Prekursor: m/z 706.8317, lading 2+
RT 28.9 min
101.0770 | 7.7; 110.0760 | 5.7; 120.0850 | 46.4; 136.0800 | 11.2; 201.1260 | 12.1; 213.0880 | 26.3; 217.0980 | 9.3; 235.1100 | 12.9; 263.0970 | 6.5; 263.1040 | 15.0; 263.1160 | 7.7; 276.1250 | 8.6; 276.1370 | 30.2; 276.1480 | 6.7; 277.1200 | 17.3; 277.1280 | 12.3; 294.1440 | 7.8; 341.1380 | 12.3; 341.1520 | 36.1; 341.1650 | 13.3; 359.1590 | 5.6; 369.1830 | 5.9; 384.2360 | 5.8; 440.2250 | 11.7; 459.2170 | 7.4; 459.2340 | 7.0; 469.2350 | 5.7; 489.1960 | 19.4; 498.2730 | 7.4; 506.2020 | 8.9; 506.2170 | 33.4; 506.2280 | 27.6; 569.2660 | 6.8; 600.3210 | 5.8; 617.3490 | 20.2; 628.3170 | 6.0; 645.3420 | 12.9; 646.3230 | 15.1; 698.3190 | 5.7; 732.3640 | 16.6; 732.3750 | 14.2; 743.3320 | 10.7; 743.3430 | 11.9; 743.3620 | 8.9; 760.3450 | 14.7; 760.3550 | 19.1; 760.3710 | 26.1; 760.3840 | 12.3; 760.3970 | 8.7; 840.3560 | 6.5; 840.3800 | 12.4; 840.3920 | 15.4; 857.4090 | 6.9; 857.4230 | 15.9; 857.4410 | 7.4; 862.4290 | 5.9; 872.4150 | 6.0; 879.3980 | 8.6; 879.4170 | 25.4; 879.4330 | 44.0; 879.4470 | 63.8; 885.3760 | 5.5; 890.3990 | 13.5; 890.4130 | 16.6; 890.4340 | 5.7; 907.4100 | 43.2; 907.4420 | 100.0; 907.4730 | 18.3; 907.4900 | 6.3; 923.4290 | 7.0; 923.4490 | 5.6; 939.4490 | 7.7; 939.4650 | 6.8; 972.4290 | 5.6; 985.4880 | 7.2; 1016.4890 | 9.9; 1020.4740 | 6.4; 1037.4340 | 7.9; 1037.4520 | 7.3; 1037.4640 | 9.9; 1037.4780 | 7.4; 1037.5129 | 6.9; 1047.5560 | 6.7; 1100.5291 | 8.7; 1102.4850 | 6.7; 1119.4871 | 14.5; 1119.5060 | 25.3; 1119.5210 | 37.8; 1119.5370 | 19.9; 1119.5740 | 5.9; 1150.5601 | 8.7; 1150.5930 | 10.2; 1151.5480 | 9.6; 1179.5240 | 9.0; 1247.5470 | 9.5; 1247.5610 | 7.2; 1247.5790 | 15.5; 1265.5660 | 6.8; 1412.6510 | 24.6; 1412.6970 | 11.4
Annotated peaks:
a2+: 235.1100
b2+: 263.1040
y2-NH3+: 277.1200
y2+: 294.1440
int. LNR: 384.2360
y4-NH3+: 489.1960
y4+: 506.2280
b5-H2O+: 628.3170
b5+: 646.3230
precursor-NH3++: 698.3190
a6+: 732.3750
b6-NH3+: 743.3430
b6+: 760.3710
a7+: 879.4470
b7-NH3+: 890.4130
b7+: 907.4420
y7+: 923.4290
y8+: 1037.4780
b9-NH3+: 1102.4850
b9+: 1119.5210
y9+: 1150.5601
b10+: 1247.5790
precursor+: 1412.6510
Possible sequences:
  FDLNRNFPDQF	secure
PTMs: none
Elemental formula: C65H89N17O19
Matched intensity: 33%
Backbone bonds with an ion: 8 of 10
Organism: Homo sapiens
Measured neutral mass: 1411.649 Da

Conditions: The sample is from Homo sapiens. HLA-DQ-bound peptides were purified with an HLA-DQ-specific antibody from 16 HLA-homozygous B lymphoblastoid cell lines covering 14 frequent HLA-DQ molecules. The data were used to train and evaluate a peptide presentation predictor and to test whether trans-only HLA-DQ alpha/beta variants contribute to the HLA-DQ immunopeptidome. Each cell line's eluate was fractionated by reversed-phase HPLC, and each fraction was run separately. Sample details: run type: fraction series; strain: IHW09084; material: HLA-homozygous B lymphoblastoid cells; medium: RPMI with 15% fetal bovine serum and sodium pyruvate; extract: HLA-DQ-bound peptides (SPVL3 antibody affinity eluate); fraction: RP-HPLC fraction 23. These are peptides measured without any protease digest. MS/MS acquired on TripleTOF 5600.